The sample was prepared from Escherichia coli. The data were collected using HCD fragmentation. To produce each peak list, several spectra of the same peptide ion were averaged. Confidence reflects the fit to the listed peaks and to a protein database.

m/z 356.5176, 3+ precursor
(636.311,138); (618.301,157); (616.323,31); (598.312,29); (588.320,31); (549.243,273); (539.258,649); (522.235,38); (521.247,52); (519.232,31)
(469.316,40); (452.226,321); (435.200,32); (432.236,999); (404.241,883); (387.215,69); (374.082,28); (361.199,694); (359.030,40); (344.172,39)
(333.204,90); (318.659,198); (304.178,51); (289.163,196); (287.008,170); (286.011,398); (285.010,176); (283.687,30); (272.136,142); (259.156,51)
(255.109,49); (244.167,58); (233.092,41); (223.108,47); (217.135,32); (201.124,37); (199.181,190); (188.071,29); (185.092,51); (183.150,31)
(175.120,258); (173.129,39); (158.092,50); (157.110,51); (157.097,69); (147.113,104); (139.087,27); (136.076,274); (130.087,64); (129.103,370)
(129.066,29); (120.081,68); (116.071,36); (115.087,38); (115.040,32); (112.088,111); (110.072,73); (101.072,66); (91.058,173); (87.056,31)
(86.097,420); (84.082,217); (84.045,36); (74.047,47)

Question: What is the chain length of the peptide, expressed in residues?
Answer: Peptide length = 9 residues.

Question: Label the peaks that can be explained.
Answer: 175.12: y1+ +R | 289.16: y2+ +N | 452.23: y3+ +Y | 539.26: y4+ +S | 636.31: y5+ +P | 318.66: y5++ | 304.18: b2+ +RF | 361.20: b3+ +G | 432.24: b4+ +A | 616.32: b6+ +PS | 157.11: y1-H2O+ | 158.09: y1-NH3+ | 272.14: y2-NH3+ | 435.20: y3-NH3+ | 521.25: y4-H2O+ | 522.24: y4-NH3+ | 618.30: y5-H2O+ | 344.17: b3-NH3+ | 598.31: b6-H2O+ | 333.20: a3+ | 404.24: a4+ | 588.32: a6+ | 101.07: GA-CO internal | 129.07: GA internal | 157.10: PS-CO internal | 185.09: PS internal | 87.06: imm(N) | 112.09: imm(R-NH3) | 120.08: imm(F) | 136.08: imm(Y)

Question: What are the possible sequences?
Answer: RFGAPSYNR
Chance of being right: 0.99

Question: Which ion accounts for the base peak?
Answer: Ion: b4+. m/z: 432.236. Corresponds to the first 4 residues (RFGA), charge 1+.

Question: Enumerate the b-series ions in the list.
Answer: b2, b3, b4 and b6.